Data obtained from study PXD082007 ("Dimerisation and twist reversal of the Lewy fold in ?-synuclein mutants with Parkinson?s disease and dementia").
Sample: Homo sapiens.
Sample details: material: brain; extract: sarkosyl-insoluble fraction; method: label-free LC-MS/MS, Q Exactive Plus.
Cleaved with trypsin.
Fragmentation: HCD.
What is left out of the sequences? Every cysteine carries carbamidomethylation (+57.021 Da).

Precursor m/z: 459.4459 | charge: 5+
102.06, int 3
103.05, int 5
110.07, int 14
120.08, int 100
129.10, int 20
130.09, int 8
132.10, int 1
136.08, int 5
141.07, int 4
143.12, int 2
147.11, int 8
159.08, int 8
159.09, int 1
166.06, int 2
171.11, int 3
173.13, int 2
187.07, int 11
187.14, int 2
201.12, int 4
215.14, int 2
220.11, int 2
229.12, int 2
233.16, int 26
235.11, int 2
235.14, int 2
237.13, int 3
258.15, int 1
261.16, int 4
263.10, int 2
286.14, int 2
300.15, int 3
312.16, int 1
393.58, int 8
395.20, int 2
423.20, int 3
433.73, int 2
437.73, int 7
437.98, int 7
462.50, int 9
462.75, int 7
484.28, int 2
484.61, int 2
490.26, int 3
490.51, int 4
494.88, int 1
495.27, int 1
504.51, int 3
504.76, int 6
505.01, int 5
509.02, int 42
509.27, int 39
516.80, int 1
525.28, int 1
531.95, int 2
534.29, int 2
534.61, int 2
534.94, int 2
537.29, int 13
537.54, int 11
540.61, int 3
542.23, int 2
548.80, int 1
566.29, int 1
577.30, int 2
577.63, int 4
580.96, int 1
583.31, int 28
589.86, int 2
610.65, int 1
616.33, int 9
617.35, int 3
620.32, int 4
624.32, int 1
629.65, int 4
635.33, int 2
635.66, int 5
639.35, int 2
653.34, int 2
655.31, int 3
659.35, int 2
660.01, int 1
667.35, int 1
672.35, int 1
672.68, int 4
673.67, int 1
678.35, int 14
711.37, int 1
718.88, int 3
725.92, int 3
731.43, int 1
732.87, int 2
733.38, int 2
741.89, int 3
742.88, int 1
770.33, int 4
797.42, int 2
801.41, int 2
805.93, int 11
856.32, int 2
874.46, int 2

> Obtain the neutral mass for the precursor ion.
2292.193 Da. Working: subtract the proton mass 1.00728 from the m/z, then multiply by 5.

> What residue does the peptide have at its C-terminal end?
K, that is, lysine.

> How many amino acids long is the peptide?
It contains 19 residues.

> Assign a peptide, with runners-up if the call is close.
FLGEVHCGTNVRRKPFTFK, probability 99%

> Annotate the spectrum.
102.06 imm E | 110.07 imm H | 120.08 imm F | 129.10 y1-H2O | 130.09 y1-NH3 | 141.07 int(GT-H2O) | 143.12 int(LG-CO) | 147.11 y1 | 159.08 int(GT) | 171.11 int(LG) | 187.07 int(GE) | 201.12 int(EV-CO) | 229.12 int(EV) | 233.16 a2 | 237.13 int(VH) | 261.16 b2 | 286.14 int(GEV) | 300.15 int(LGE) | 393.58 y9+++ | 423.20 int(GEVH) | 484.28 y12+++ | 484.61 y12+++ 13C | 583.31 y14+++ | 589.86 y9++ | 616.33 y15+++ | 639.35 y5 | 659.35 y16+++ | 678.35 y17+++ | 725.92 y12++ | 797.42 y13-NH3++ | 805.93 y13++ | 874.46 y14++

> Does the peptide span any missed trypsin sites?
2 (after R12 and R13).

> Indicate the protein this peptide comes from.
Protein-arginine deiminase type-2 (PADI2, Q9Y2J8), residues 641 to 659.